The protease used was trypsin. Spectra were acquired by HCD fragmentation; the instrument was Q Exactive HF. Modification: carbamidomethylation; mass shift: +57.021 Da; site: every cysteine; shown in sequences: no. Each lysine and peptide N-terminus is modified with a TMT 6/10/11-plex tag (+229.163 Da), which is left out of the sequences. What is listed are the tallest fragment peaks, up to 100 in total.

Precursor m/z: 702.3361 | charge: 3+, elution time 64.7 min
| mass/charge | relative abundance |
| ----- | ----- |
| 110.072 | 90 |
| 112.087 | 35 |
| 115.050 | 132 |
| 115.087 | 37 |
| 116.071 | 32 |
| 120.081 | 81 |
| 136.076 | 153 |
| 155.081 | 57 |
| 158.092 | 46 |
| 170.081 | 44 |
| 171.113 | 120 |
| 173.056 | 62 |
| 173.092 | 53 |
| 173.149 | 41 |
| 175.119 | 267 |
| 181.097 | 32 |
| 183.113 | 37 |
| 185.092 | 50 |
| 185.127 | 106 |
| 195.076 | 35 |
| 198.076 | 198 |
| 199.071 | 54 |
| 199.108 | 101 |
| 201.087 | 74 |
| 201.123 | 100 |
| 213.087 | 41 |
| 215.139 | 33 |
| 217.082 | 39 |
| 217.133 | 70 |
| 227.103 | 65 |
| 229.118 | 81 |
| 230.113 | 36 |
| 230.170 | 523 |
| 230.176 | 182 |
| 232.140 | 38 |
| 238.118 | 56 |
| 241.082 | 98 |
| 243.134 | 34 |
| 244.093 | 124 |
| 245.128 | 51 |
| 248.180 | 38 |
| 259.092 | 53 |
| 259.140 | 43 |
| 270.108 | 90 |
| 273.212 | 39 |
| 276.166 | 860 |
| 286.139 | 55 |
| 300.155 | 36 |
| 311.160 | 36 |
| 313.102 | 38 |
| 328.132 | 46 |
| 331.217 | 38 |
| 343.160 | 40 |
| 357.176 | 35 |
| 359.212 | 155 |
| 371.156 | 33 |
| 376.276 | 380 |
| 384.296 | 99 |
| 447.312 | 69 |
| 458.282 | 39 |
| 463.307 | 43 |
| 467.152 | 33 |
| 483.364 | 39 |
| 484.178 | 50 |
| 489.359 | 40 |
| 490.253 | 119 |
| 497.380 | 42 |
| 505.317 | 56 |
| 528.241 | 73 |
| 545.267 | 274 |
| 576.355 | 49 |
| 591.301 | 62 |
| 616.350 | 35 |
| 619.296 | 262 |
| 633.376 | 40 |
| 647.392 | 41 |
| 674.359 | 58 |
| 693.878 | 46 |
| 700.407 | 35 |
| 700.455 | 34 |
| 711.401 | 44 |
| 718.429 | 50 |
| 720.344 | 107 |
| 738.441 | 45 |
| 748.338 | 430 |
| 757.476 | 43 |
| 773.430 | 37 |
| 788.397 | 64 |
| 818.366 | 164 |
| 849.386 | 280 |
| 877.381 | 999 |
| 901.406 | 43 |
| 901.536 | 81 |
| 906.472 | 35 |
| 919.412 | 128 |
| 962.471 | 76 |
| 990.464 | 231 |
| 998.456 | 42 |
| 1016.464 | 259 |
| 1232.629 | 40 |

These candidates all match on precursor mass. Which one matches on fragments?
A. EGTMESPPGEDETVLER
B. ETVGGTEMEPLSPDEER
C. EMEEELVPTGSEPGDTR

C, which is EMEEELVPTGSEPGDTR.

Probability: 99%
Matched peaks: 112.087 [R-NH3 immonium]; 155.081 [internal-PG]; 158.092 [y1-NH3+]; 171.113 [internal-PT-CO]; 173.056 [internal-GD]; 175.119 [y1+]; 181.097 [internal-PT-H2O]; 199.071 [internal-SE-H2O]; 199.108 [internal-PT]; 215.139 [internal-EL-CO]; 217.082 [internal-SE]; 227.103 [internal-EP]; 230.170 [whole tag]; 241.082 [internal-EE-H2O]; 243.134 [internal-EL]; 259.092 [internal-EE]; 259.140 [y2-NH3+]; 270.108 [internal-PGD]; 276.166 [y2+]; 331.217 [a1+]; 343.160 [internal-PTGS]; 359.212 [b1+]; 371.156 [internal-GSEP]; 490.253 [b2+]; 528.241 [y5-NH3+]; 545.267 [y5+]; 591.301 [a3+]; 619.296 [b3+]; 720.344 [a4+]; 748.338 [b4+]; 818.366 [y8+]; 849.386 [a5+]; 877.381 [b5+]; 901.406 [y9-H2O+]; 919.412 [y9+]; 962.471 [a6+]; 990.464 [b6+]; 998.456 [y10-H2O+]; 1016.464 [y10+]